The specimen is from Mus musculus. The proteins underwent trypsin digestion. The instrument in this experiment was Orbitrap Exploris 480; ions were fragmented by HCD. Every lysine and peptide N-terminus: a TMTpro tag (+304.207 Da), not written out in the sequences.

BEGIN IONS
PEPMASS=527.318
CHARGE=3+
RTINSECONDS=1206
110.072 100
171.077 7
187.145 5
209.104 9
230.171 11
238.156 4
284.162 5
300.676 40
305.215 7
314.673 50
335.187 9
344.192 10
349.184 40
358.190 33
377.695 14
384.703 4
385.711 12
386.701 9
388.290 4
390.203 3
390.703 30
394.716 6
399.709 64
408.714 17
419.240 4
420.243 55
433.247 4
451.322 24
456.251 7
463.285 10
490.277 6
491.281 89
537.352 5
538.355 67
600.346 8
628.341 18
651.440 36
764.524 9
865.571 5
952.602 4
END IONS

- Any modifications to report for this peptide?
  Nope.

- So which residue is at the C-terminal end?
  Lysine, i.e. K.

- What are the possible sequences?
  1) DAHSTLLSK, 99%

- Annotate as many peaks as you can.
  110.072	Imm-H
209.104	int AH
305.215	tag ion
314.673	b3++
349.184	b4-H2O++
358.190	b4++
399.709	b5-H2O++
408.714	b5++
420.243	b1
451.322	y1
456.251	b6-H2O++
463.285	a2
491.281	b2
538.355	y2
600.346	a3
628.341	b3
651.440	y3
764.524	y4
865.571	y5
952.602	y6